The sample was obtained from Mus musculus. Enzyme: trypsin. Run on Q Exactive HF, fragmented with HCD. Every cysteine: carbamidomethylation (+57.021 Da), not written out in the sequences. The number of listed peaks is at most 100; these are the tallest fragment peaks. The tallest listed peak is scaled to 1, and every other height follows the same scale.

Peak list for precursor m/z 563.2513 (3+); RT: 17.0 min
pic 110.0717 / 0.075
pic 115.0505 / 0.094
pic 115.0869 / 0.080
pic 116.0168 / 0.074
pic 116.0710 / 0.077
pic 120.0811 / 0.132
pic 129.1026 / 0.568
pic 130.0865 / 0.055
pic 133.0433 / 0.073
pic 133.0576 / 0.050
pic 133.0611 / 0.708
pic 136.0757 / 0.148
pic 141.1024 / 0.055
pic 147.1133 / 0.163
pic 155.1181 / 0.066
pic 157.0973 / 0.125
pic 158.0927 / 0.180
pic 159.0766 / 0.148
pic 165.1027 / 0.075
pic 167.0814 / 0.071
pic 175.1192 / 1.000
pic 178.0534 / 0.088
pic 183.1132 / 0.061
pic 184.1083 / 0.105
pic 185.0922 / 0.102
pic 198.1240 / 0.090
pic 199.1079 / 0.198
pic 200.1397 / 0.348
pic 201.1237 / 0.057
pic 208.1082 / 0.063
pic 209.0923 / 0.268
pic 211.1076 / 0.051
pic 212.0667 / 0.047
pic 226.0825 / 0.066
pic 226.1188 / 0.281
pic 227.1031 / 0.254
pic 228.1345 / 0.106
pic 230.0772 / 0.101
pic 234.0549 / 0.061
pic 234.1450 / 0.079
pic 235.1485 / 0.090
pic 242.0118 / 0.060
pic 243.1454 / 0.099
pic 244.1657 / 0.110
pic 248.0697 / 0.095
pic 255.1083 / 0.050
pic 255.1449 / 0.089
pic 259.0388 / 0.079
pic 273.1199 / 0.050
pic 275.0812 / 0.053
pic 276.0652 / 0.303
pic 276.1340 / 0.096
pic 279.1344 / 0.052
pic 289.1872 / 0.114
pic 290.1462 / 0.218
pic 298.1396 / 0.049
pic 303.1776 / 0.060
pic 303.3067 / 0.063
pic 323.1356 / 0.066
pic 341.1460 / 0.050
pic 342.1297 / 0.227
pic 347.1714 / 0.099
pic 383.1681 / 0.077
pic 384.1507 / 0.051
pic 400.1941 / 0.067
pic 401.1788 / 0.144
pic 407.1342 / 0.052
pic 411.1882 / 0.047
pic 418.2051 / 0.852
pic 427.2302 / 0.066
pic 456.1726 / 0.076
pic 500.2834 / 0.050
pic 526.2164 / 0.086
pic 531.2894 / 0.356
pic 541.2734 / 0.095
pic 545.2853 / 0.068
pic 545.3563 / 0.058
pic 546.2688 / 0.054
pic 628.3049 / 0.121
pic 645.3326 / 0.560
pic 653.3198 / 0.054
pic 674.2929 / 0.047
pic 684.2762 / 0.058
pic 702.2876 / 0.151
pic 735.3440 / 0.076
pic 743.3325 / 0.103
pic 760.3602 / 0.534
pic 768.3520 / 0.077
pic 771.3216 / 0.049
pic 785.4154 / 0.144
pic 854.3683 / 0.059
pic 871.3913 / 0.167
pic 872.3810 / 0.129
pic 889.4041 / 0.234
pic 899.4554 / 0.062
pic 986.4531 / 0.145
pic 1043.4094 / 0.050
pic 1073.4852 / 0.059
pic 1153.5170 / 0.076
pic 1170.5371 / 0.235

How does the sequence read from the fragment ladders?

Precursor: m/z 563.2513; charge: 3+; neutral mass: 1686.732 Da.

Reading from the C-terminal end, the y series starts at water plus a proton (19.018):
y1 175.1192: +156.1014 = R
y2 290.1462: +115.0270 = D
y3 418.2051: +128.0589 = Q
y4 531.2894: +113.0843 = L/I
y5 645.3326: +114.0432 = N
y6 760.3602: +115.0276 = D
y7 889.4041: +129.0439 = E
y8 986.4531: +97.0490 = P
y9 1073.4852: +87.0321 = S
y10 1170.5371: +97.0519 = P
From the final y ion to the full peptide (MH+): 517.20 = a stretch of undetermined residues

b series from the N-terminal end, starting value H+ (1.007):
b2 276.0652: +275.0579 = maybe C(+57.02) + D; order not shown
b(n) 702.2876: +426.2224 = a stretch of undetermined residues
b(n) 1043.4094: +341.1218 = a stretch of undetermined residues

Across the two ladders, b 276.0652 to the complement of y 1170.5371: 242.14 = maybe E + L/I, or K + N; order not shown

Partial sequence: [275.0579 Da][242.14 Da]PSPEDNLQDR. L is written for L/I.

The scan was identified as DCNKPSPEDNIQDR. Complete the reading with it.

275.0579: DC[+57.0215], 275.058 by calculation
242.14: NK, 242.138 by calculation
The whole peptide comes to 1686.727 Da, against 1686.732 measured.

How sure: 99%
Identified fragments: 133.0433 immonium C(cam), 157.0973 int(PS-CO), 158.0927 y1-NH3, 167.0814 int(PS-H2O), 175.1192 y1, 185.0922 int(PS), 199.1079 int(PE-CO), 200.1397 int(NI-CO), 209.0923 int(PE-H2O), 227.1031 int(PE), 228.1345 int(NI), 230.0772 int(DN), 243.1454 int(NK), 248.0697 a2, 273.1199 y2-NH3, 275.0812 int(CN), 276.0652 b2, 290.1462 y2, 342.1297 int(PED), 400.1941 y3-H2O, 401.1788 y3-NH3, 411.1882 int(PSPE), 418.2051 y3, 427.2302 int(NKPS), 456.1726 int(PEDN), 526.2164 int(PSPED), 531.2894 y4, 628.3049 y5-NH3, 645.3326 y5, 674.2929 a6, 684.2762 b6-H2O, 702.2876 b6, 743.3325 y6-NH3, 760.3602 y6, 871.3913 y7-H2O, 872.3810 y7-NH3, 889.4041 y7, 986.4531 y8, 1043.4094 b9, 1073.4852 y9, 1153.5170 y10-NH3, 1170.5371 y10